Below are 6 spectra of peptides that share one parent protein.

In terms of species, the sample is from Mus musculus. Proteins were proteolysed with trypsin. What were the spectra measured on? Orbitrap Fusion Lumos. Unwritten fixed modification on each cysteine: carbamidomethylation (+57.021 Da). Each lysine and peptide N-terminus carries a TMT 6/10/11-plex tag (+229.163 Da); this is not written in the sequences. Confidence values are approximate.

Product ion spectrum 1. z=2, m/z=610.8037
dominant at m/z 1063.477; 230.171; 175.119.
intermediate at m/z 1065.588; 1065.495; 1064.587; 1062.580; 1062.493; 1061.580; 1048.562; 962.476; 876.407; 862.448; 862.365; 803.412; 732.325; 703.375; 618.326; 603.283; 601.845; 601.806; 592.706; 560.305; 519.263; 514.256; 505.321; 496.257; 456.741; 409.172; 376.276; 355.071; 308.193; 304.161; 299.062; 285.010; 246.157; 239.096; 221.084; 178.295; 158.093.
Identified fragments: 175.119 y1 | 618.326 y5 | 876.407 y7 | 603.283 b3 | 732.325 b4 | 158.093 y1-17 | 230.171 tag ion
Candidates, best first:
  DEEEVQSR (prob. 0.95)

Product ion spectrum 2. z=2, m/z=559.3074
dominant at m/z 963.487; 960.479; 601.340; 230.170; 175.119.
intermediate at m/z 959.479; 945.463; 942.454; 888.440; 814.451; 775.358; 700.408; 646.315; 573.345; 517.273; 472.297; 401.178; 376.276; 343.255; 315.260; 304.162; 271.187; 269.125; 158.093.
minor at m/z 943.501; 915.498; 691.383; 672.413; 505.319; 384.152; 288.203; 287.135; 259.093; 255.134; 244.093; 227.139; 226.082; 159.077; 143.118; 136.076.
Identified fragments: 175.119 y1 | 304.162 y2 | 517.273 y4 | 646.315 y5 | 775.358 y6 | 343.255 b1 | 472.297 b2 | 601.340 b3 | 700.408 b4 | 814.451 b5 | 943.501 b6 | 158.093 y1-17 | 287.135 y2-17 | 401.178 y3-17 | 315.260 a1 | 573.345 a3 | 672.413 a4 | 915.498 a6 | 226.082 internal NE-18 | 244.093 internal NE | 259.093 internal EE | 230.170 tag ion
Candidates, best first:
  LEEVNER (prob. 0.99)

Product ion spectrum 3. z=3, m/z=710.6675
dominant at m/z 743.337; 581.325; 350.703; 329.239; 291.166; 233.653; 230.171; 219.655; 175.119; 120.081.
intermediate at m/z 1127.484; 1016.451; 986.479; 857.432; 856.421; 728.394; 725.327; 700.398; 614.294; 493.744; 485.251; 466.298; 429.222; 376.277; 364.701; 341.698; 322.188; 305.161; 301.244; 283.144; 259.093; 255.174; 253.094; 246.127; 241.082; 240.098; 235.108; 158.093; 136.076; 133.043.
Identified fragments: 175.119 y1 | 322.188 y2 | 485.251 y3 | 614.294 y4 | 743.337 y5 | 856.421 y6 | 1016.451 y7 | 329.239 b1 | 466.298 b2 | 233.653 b2^2 | 581.325 b3 | 291.166 b3^2 | 728.394 b4 | 364.701 b4^2 | 857.432 b5 | 429.222 b5^2 | 986.479 b6 | 493.744 b6^2 | 158.093 y1-17 | 305.161 y2-17 | 725.327 y5-18 | 1127.484 y8-17 | 301.244 a1 | 700.398 a4 | 241.082 internal EE-18 | 253.094 internal HD | 259.093 internal EE | 120.081 imm F | 133.043 imm C(cam) | 136.076 imm Y | 230.171 tag ion
Candidates, best first:
  VHDFEEQCIEEYFR (prob. 0.99)

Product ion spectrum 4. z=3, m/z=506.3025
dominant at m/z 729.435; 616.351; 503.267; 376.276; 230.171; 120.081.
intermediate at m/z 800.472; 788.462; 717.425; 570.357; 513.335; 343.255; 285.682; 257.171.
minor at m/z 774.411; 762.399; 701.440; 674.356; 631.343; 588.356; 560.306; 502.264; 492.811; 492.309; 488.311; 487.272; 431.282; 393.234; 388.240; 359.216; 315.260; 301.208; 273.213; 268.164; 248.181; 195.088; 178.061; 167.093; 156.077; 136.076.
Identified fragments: 376.276 y1 | 513.335 y2 | 257.171 y2^2 | 570.357 y3 | 285.682 y3^2 | 717.425 y4 | 359.216 y4^2 | 788.462 y5 | 301.208 b1 | 388.240 b2 | 503.267 b3 | 616.351 b4 | 729.435 b5 | 800.472 b6 | 273.213 a1 | 588.356 a4 | 701.440 a5 | 167.093 internal GH-28 | 195.088 internal GH | 120.081 imm F | 230.171 tag ion
Candidates, best first:
  ASDILAFGHK (prob. 0.99)

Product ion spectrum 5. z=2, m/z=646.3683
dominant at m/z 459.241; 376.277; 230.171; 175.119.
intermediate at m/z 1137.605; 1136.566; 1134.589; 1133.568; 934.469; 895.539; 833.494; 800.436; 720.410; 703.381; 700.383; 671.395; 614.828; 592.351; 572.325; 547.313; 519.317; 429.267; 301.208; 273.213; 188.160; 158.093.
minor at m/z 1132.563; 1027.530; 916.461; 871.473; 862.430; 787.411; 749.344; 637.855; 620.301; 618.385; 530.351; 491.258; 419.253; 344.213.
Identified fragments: 376.277 y1 | 592.351 y3 | 720.410 y4 | 833.494 y5 | 344.213 b1 | 459.241 b2 | 572.325 b3 | 700.383 b4 | 787.411 b5 | 916.461 b6 | 703.381 y4-17 | 637.855 prec-17^2 | 230.171 tag ion
Candidates, best first:
  NDIQSEK (prob. 0.99)
Probable second peptide in the scan: AQLEEASSAR [z=2] - 175.119 y1 | 429.267 b2 | 491.258 y5 | 620.301 y6 | 671.395 b4 | 749.344 y7 | 800.436 b5 | 862.430 y8 | 871.473 b6

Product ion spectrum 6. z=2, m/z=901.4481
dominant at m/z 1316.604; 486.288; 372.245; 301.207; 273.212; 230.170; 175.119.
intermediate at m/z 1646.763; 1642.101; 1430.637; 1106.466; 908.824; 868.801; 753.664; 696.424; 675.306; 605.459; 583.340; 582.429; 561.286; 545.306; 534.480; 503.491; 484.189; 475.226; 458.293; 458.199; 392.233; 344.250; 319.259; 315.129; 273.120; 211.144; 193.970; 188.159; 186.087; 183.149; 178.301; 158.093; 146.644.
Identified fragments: 175.119 y1 | 475.226 y4 | 675.306 y6 | 1106.466 y10 | 1316.604 y12 | 301.207 b1 | 372.245 b2 | 486.288 b3 | 583.340 b4 | 696.424 b5 | 158.093 y1-17 | 273.120 y2-17 | 458.199 y4-17 | 273.212 a1 | 344.250 a2 | 458.293 a3 | 183.149 internal PI-28 | 186.087 internal AN | 211.144 internal PI | 315.129 internal AEN | 230.170 tag ion
Candidates, best first:
  AANPISSQEAENADR (prob. 0.99)

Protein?
Transient receptor potential cation channel subfamily M member 3 (Trpm3, J9SQF3).